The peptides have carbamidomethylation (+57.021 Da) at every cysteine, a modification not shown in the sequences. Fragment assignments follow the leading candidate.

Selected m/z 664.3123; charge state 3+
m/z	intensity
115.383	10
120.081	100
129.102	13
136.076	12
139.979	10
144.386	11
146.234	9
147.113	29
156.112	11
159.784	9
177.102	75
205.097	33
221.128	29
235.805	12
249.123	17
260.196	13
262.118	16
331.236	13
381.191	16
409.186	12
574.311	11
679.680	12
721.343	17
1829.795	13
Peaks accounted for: 147.113 y(1) +K | 260.196 y(2) +I | 331.236 y(3) +A | 205.097 b(2) +GF | 262.118 b(3) +G | 409.186 b(4) +F | 129.102 y(1)-H2O | 177.102 a(2) | 381.191 a(4) | 221.128 int(TF-CO) | 249.123 int(TF) | 120.081 Imm-F
Peptide call: GFGFITFADENAM(ox)NEAIK 90%
Chemical formula: C89H131N21O29S
Theoretical neutral mass: 1989.9142 Da
Intensity explained: 73%
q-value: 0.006
Protein: RRM domain-containing protein (LOC112284810, A0A2K1KA61)
Protein positions: 47-64
Species: Physcomitrium patens
Order not shown by the fragments: G1-F2, I5-E15

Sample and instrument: The study's record names Physcomitrium patens and Arabidopsis thaliana. Digestion protease: trypsin. Measured on Q Exactive.